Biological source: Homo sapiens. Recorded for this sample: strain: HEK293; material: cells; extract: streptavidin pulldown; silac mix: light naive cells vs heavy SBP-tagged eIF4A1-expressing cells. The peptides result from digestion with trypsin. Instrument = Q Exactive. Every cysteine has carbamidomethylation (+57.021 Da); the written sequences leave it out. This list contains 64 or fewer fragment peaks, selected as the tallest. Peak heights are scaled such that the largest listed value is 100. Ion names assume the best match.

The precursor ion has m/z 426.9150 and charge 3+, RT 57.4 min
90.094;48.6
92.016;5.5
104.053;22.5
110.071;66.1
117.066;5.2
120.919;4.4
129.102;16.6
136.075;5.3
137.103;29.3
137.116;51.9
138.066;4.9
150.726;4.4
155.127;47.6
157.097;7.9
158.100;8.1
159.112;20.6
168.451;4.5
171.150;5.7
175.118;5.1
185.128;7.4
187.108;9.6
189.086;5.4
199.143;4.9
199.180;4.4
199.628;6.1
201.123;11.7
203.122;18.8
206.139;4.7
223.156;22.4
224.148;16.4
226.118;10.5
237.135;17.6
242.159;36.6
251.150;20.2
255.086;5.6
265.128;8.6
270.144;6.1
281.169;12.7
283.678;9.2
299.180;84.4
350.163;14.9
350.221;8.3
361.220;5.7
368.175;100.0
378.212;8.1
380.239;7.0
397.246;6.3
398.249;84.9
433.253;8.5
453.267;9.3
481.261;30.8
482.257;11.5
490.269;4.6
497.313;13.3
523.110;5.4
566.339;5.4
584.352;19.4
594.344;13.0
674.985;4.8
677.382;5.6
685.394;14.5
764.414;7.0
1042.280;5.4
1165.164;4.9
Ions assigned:
104.053 → imm M
110.071 → imm H
129.102 → internal VG-CO
137.116 → y1-H2O
155.127 → y1
157.097 → internal VG
159.112 → internal SV-CO
171.150 → internal VV-CO
187.108 → internal SV
189.086 → internal TS
199.143 → internal VV
199.628 → y4++
203.122 → a2
223.156 → internal HI-CO
224.148 → y2-H2O
237.135 → internal VH
242.159 → y2
251.150 → internal HI
281.169 → y3-H2O
299.180 → y3
350.163 → b3-H2O
350.221 → internal VHI
368.175 → b3
380.239 → y4-H2O
398.249 → y4
453.267 → a4
481.261 → b4
497.313 → y5
566.339 → y6-H2O
584.352 → y6
594.344 → b5
677.382 → b6-H2O
685.394 → y7
764.414 → b7-H2O
ID: MVHILTSVVGSK[Label:13C(6)15N(2)], 99%
Modified residues: a heavy SILAC label on K12
Monoisotopic mass: 1277.7257 Da
Precursor error: -2.0 ppm
Share of listed intensity explained: 76%
Bonds covered: 9 of 11
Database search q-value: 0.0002
Taxon: Homo sapiens
Neutral mass: 1277.723 Da
Order not shown by the fragments: M1-H3